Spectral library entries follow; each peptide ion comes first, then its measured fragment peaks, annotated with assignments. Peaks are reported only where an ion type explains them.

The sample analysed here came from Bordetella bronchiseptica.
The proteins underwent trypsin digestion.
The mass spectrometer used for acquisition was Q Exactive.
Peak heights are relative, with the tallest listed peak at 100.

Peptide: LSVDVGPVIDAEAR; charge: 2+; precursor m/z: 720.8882
MZ=102.056|INT=7 [imm(E)]
MZ=155.082|INT=9 [int GP]
MZ=159.113|INT=14 [int SV-CO]
MZ=169.097|INT=7 [int SV-H2O]
MZ=169.134|INT=10 [int PV-CO]
MZ=173.129|INT=16 [a2]
MZ=175.119|INT=17 [y1]
MZ=187.108|INT=27 [int SV]
MZ=197.129|INT=9 [int PV]
MZ=201.123|INT=33 [b2]
MZ=215.103|INT=19 [int VD]
MZ=246.156|INT=19 [y2]
MZ=272.125|INT=7 [int DVG]
MZ=282.181|INT=13 [b3-H2O]
MZ=302.135|INT=29 [int SVD]
MZ=397.209|INT=11 [b4-H2O]
MZ=415.219|INT=27 [b4]
MZ=446.237|INT=28 [y4]
MZ=561.262|INT=14 [y5]
MZ=674.347|INT=16 [y6]
MZ=870.469|INT=50 [y8]
MZ=927.489|INT=100 [y9]
MZ=1026.558|INT=20 [y10]
MZ=1141.588|INT=23 [y11]
Estimated confidence: secure

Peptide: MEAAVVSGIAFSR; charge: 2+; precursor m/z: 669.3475
MZ=102.055|INT=7 [imm(E)]
MZ=104.053|INT=50 [imm(M)]
MZ=120.081|INT=34 [imm(F)]
MZ=143.081|INT=6 [int AA]
MZ=175.119|INT=27 [y1]
MZ=201.087|INT=8 [int EA]
MZ=233.095|INT=44 [a2]
MZ=242.150|INT=17 [int AAV]
MZ=245.125|INT=8 [y2-NH3]
MZ=258.147|INT=6 [int SGI]
MZ=261.090|INT=77 [b2]
MZ=272.124|INT=16 [int EAA]
MZ=332.127|INT=77 [b3]
MZ=371.192|INT=8 [int EAAV]
MZ=375.169|INT=9 [a4]
MZ=392.192|INT=8 [y3-NH3]
MZ=403.164|INT=26 [b4]
MZ=409.215|INT=9 [y3]
MZ=480.260|INT=14 [y4]
MZ=650.360|INT=24 [y6]
MZ=737.394|INT=68 [y7]
MZ=836.461|INT=100 [y8]
MZ=935.528|INT=40 [y9]
MZ=1006.563|INT=21 [y10]
MZ=1077.609|INT=38 [y11]
Estimated confidence: secure